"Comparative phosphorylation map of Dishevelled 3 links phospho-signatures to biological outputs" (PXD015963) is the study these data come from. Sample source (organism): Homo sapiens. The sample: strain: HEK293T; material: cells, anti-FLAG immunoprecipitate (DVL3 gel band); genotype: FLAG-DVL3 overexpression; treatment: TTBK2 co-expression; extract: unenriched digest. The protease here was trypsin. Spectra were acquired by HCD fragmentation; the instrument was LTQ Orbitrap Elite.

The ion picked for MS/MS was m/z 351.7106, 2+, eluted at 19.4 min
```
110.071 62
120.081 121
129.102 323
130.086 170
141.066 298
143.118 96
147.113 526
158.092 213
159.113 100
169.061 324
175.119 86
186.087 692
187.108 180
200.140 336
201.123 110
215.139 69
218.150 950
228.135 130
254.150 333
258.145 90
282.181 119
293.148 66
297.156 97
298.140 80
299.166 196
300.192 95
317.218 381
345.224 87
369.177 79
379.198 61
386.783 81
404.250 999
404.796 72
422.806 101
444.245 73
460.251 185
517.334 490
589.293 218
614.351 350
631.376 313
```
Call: ANISVAK, very strong
Modifications: none; Monoisotopic mass: 701.4072 Da; Matched intensity: 73%; Bond coverage: 6 of 6; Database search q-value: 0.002; Order not shown by the fragments: none
Peaks accounted for:
```
110.071 62 <unknown>
120.081 121 <unknown>
129.102 323 <y(1)-H2O+>
130.086 170 <y(1)-NH3+>
141.066 298 <unknown>
143.118 96 <unknown>
147.113 526 <y(1)+>
158.092 213 <a(2)+>
159.113 100 <internal SV-CO>
169.061 324 <b(2)-NH3+>
175.119 86 <unknown>
186.087 692 <b(2)+>
187.108 180 <internal SV>
200.140 336 <y(2)-H2O+>
201.123 110 <y(2)-NH3+>
215.139 69 <unknown>
218.150 950 <y(2)+>
228.135 130 <internal NI>
254.150 333 <unknown>
258.145 90 <internal SVA>
282.181 119 <unknown>
293.148 66 <unknown>
297.156 97 <unknown>
298.140 80 <unknown>
299.166 196 <unknown>
300.192 95 <y(3)-NH3+>
317.218 381 <y(3)+>
345.224 87 <unknown>
369.177 79 <b(4)-NH3+>
379.198 61 <unknown>
386.783 81 <unknown>
404.250 999 <y(4)+>
404.796 72 <unknown>
422.806 101 <unknown>
444.245 73 <unknown>
460.251 185 <unknown>
517.334 490 <y(5)+>
589.293 218 <unknown>
614.351 350 <y(6)-NH3+>
631.376 313 <y(6)+>
```